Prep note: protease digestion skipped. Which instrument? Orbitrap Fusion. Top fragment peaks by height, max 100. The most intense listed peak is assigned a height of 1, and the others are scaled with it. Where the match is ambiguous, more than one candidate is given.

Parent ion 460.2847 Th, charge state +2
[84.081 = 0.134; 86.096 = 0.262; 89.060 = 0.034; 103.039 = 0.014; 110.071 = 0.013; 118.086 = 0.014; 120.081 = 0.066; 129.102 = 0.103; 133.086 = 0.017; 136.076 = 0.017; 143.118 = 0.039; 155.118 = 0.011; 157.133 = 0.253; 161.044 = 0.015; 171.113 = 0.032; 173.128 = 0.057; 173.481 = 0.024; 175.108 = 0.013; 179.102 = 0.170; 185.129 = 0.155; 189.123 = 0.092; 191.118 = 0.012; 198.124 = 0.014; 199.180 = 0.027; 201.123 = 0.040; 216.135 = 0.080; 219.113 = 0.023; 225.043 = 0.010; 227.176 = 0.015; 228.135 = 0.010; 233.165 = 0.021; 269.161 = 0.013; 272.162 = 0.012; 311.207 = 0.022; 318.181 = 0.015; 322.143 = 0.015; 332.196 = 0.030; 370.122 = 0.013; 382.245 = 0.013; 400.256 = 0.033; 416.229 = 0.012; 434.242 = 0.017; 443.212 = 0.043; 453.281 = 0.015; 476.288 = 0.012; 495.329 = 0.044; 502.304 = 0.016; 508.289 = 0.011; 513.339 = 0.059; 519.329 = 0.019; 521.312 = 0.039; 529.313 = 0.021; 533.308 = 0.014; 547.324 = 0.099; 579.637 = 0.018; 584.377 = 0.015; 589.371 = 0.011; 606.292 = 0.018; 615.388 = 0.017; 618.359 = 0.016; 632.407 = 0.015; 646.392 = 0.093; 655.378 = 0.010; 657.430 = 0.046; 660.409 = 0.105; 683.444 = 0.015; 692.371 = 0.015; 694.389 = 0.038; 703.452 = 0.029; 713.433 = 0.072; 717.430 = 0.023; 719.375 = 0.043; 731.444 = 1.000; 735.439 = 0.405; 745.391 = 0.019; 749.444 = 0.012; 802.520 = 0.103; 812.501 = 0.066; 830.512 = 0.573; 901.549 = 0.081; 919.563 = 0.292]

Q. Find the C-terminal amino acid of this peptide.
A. A, alanine.

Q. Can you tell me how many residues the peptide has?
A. Residue count: 9.

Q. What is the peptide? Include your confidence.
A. ALSKIFAVA
Confidence: 0.99

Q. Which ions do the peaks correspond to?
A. 189.123: y2; 735.439: y7; 185.129: b2; 272.162: b3; 400.256: b4; 513.339: b5; 660.409: b6; 731.444: b7; 830.512: b8; 171.113: y2-18; 717.430: y7-18; 382.245: b4-18; 495.329: b5-18; 713.433: b7-18; 812.501: b8-18; 157.133: a2; 703.452: a7; 802.520: a8; 919.563: parent; 173.128: int(LS-28); 191.118: int(FA-28); 198.124: int(SK-18); 201.123: int(LS); 216.135: int(SK); 219.113: int(FA); 318.181: int(FAV); 332.196: int(IFA); 476.288: int(SKIF); 84.081: immonium K-17; 86.096: immonium L/I; 120.081: immonium F

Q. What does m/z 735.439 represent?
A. The peak at m/z 735.439 is assigned to y7, which represents the last 7 residues (SKIFAVA), charge 1+.

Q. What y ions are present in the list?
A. y2 and y7.

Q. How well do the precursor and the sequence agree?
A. Error +1.1 ppm vs. calculated m/z 460.2842.

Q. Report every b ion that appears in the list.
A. b2, b3, b4, b5, b6, b7 and b8.